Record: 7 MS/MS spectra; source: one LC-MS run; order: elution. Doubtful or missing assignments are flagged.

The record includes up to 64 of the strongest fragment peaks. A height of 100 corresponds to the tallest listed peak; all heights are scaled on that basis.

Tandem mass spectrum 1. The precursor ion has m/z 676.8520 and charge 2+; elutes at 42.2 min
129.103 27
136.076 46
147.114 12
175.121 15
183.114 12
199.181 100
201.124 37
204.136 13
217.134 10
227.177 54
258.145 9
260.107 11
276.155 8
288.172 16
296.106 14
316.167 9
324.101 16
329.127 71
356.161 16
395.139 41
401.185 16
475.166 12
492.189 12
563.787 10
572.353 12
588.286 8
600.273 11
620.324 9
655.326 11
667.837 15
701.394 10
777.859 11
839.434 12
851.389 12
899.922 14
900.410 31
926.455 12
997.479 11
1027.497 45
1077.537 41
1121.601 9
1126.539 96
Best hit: IIEIDLDKDEK + a sodium ion in place of a proton (+21.982 Da) (site open) [0.25]; alternatively other [0.75]
Annotated peaks: 199.181 (a_2); 1126.539 (y_9); 227.177 (b_2); 1077.537 (b_9); 129.103 (y_1-H2O); 667.837 (precursor-H2O^2); 147.114 (y_1); 997.479 (y_8); 701.394 (b_6-H2O); 258.145 (y_2-H2O); 276.155 (y_2)

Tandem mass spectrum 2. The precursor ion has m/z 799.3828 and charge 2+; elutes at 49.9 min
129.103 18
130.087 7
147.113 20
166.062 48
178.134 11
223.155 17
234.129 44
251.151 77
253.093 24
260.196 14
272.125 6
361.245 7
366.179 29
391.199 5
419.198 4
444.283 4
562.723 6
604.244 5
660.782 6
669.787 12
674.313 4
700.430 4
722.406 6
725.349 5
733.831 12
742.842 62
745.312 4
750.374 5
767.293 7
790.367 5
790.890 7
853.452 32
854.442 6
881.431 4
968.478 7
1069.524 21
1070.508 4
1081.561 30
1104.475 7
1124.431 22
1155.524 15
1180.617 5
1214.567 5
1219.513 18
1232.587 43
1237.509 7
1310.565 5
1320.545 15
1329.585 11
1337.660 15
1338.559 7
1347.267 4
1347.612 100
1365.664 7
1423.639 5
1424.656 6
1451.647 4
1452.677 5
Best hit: IHDYTDMPEITLK with a sodium ion in place of a proton (+21.982 Da) (unlocalised) [0.90]
Protein: Inorganic pyrophosphatase (ppa, Q57AR2)
Species: Brucella abortus
Annotated peaks: 1347.612 (y_11); 251.151 (b_2); 742.842 (y_12^2); 1232.587 (y_10); 853.452 (y_7); 366.179 (b_3); 253.093 (internal-HD); 1124.431 (b_9); 1069.524 (y_9); 147.113 (y_1); 129.103 (y_1-H2O); 1219.513 (b_10-H2O); 223.155 (a_2); 1320.545 (b_11-H2O); 260.196 (y_2); 733.831 (y_12-H2O^2); 669.787 (b_11^2); 1329.585 (y_11-H2O); 968.478 (y_8); 130.087 (y_1-NH3); 361.245 (y_3); 1338.559 (b_11); 1237.509 (b_10); 660.782 (b_11-H2O^2); 722.406 (y_6); 562.723 (b_9^2); 1310.565 (a_11); 790.367 (precursor-H2O^2); 1214.567 (y_10-H2O); 1451.647 (b_12); 674.313 (y_11^2); 745.312 (b_6)

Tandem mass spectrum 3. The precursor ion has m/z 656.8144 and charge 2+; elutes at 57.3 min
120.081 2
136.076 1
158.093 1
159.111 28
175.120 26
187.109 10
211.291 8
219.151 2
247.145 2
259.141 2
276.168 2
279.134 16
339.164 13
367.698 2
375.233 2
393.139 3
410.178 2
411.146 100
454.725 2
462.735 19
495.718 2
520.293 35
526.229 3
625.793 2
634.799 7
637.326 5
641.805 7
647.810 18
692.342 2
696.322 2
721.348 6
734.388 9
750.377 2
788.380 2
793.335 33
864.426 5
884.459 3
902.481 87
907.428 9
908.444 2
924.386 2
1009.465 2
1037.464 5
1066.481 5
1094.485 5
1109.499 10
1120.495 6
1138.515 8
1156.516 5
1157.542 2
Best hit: SVSDPLGDMLTR with a sodium ion in place of a proton (+21.982 Da) (unlocalised) [0.90]
Protein: Small ribosomal subunit protein uS8 (rpsH, Q57CS2)
Species: Brucella abortus
Annotated peaks: 411.146 (b_4); 902.481 (y_8); 520.293 (y_4); 793.335 (b_8); 175.120 (y_1); 647.810 (precursor-H2O^2); 1109.499 (y_10-NH3); 187.109 (b_2); 1138.515 (b_11); 1120.495 (b_11-H2O); 1037.464 (b_10); 393.139 (b_4-H2O); 259.141 (y_2-NH3); 924.386 (b_9); 1009.465 (a_10); 276.168 (y_2); 692.342 (y_6); 158.093 (y_1-NH3)

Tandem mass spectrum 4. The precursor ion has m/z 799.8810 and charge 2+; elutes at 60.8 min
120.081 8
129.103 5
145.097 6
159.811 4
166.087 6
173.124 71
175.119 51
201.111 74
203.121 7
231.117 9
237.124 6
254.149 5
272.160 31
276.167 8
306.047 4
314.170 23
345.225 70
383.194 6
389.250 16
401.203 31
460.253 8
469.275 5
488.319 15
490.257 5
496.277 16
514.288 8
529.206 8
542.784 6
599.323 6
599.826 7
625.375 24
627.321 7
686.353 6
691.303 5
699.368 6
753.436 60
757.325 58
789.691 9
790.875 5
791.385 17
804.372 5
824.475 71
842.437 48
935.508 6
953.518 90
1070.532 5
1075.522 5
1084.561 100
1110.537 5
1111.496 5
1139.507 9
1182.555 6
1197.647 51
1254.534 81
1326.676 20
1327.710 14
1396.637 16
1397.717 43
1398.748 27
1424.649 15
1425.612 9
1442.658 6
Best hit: VMFELDGVPEDVAR, carrying a sodium ion in place of a proton (+21.982 Da) at an undetermined site [0.90]
Protein: Large ribosomal subunit protein uL16 (rplP, P0C0Z3)
Species: Brucella abortus
Annotated peaks: 1254.534 (b_11); 345.225 (y_3); 757.325 (b_6); 175.119 (y_1); 842.437 (y_8); 1396.637 (a_13); 1424.649 (b_13); 231.117 (b_2); 1139.507 (b_10); 460.253 (y_4); 529.206 (b_4); 120.081 (imm(F)); 203.121 (a_2); 383.194 (internal-GVPE); 686.353 (y_6); 790.875 (precursor-H2O^2); 254.149 (internal-GVP)

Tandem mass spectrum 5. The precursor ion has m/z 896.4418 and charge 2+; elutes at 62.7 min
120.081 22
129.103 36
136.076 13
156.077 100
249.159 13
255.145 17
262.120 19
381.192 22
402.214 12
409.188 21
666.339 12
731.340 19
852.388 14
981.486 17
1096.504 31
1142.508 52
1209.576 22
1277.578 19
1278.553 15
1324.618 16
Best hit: GFGFIKPDDGGADIFVH [0.90]
Precursor error: +3.5 ppm
Matched intensity: 58%
Backbone bonds with an ion: 7 of 16
Protein: Cold-shock family protein (BruAb1_1506, Q57C00)
Species: Brucella abortus
Order taken from the database: G1-G3, I5-K6, P7-D13
Annotated peaks: 156.077 (y_1); 1142.508 (y_11); 381.192 (a_4); 120.081 (imm(F)); 409.188 (b_4); 262.120 (b_3); 1277.578 (b_13); 255.145 (y_2); 402.214 (y_3)

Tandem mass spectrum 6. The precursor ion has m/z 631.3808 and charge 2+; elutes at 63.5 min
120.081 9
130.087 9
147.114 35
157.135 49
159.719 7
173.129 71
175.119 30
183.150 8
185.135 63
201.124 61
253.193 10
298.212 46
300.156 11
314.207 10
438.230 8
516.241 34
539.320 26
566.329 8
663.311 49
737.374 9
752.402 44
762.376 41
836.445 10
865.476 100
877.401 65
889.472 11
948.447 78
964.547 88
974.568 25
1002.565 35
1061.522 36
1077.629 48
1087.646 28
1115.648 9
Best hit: ALLVLADNGLIK, carrying a sodium ion in place of a proton (+21.982 Da) at an undetermined site [0.90]
Protein: Lipoprotein, YaeC family (BruAb1_2148, Q57A91)
Species: Brucella abortus
Annotated peaks: 865.476 (y_8); 964.547 (y_9); 157.135 (a_2); 1077.629 (y_10); 298.212 (b_3); 752.402 (y_7); 1002.565 (b_10); 147.114 (y_1); 1087.646 (a_11); 539.320 (y_10^2); 974.568 (a_10); 889.472 (b_9); 1115.648 (b_11); 130.087 (y_1-NH3)

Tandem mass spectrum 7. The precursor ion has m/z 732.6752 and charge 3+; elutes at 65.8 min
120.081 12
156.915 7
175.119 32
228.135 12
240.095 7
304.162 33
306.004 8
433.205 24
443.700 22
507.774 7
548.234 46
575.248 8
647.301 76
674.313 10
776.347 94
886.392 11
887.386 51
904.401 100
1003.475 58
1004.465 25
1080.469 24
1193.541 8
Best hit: VSDGPFASFN[Deamidated]GIVQEVDEER [0.90]
Precursor error: +0.9 ppm
Matched intensity: 91%
Backbone bonds with an ion: 10 of 19
Protein: Transcription termination/antitermination protein NusG (nusG, Q57CP3)
Species: Brucella abortus
Order taken from the database: V1-A7, S8-G11
Annotated peaks: 904.401 (y_7); 776.347 (y_6); 647.301 (y_5); 1003.475 (y_8); 887.386 (y_7-NH3); 548.234 (y_4); 304.162 (y_2); 175.119 (y_1); 433.205 (y_3); 1080.469 (b_11); 443.700 (y_7-H2O^2); 228.135 (internal-VQ); 120.081 (imm(F)); 886.392 (y_7-H2O); 674.313 (b_7); 1193.541 (b_12)

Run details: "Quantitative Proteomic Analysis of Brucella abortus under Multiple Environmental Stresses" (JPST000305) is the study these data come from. Sample: Brucella abortus. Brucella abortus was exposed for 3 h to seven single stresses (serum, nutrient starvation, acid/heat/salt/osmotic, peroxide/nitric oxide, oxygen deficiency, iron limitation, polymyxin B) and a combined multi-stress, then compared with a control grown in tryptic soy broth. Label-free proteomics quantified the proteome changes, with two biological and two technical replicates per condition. The sample: strain: 104-M; material: cells. The sample was digested using trypsin. Mass spectrometer used: Q Exactive.